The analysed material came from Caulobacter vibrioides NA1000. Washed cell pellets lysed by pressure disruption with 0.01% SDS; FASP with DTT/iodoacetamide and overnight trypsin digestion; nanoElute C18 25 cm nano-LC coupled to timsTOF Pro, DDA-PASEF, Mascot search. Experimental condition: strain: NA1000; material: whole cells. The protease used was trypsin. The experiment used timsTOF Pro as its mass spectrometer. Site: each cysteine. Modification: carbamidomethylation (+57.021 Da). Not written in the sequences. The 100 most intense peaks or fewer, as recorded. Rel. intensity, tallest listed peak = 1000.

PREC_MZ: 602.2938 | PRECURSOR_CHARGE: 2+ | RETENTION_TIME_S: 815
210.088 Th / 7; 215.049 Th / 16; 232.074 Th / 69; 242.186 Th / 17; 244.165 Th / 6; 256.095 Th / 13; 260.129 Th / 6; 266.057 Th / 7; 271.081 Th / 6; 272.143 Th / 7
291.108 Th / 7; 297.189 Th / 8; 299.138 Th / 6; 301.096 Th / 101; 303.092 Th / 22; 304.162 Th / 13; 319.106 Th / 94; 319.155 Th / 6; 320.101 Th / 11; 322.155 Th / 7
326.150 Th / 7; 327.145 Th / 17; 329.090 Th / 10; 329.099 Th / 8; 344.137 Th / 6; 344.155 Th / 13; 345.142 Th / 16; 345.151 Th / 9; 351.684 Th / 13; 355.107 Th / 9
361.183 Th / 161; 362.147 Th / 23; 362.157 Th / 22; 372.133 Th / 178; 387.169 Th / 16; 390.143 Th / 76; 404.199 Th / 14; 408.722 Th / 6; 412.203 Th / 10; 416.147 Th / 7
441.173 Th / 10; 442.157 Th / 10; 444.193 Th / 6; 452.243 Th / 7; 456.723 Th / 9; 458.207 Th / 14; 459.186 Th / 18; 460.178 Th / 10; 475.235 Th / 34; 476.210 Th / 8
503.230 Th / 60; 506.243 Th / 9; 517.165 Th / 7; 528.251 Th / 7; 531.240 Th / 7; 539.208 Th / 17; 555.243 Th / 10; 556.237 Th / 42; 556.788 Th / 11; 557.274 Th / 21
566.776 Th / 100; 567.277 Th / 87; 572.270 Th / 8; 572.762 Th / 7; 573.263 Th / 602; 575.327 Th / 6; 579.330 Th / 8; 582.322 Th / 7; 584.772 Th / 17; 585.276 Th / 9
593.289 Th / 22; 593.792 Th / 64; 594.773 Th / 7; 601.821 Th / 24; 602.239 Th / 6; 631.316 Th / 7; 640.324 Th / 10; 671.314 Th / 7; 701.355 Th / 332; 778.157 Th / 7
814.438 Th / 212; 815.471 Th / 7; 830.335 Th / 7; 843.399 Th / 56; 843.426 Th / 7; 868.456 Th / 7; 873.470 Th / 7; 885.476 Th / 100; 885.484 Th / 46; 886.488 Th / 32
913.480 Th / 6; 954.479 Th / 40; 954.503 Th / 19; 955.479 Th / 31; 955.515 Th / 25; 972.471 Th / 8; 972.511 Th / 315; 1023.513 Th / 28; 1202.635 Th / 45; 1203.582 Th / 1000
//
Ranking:
1. ACSAIKPDGER 0.99
Calculated mass: 1202.5714 Da; Bonds covered: 9 of 10; Neutral mass: 1202.573 Da; Stretches of unproven order: E10-R11
Explained peaks: 304.162 y2+, 361.183 y3+, 476.210 y4+, 573.263 y5+, 701.355 y6+, 814.438 y7+, 885.476 y8+, 972.511 y9+, 566.776 y10++, 232.074 b2+, 319.106 b3+, 390.143 b4+, 503.230 b5+, 631.316 b6+, 843.399 b8+, 344.155 y3-NH3+, 459.186 y4-NH3+, 556.237 y5-NH3+, 868.456 y8-NH3+, 954.503 y9-H2O+, 301.096 b3-H2O+, 372.133 b4-H2O+, 291.108 a3+, 362.147 a4+, 475.235 a5+, 593.289 precursor-H2O++, 1203.582 precursor+, 242.186 int. IK, 567.277 y10++ isotope